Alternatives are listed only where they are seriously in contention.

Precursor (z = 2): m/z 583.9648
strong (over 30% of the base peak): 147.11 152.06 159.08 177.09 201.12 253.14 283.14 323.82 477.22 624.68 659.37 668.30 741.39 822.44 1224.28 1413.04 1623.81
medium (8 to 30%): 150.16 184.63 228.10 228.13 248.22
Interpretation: unknown
Precursor neutral mass: 1165.915 Da

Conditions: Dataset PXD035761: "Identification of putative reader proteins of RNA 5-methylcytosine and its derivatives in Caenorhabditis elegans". The sample material stems from Caenorhabditis elegans. Proteolysis: trypsin. Spectra were acquired on Q Exactive. Peaks come from MaxQuant's processed lists, in which most multiply charged fragments are given as 1+.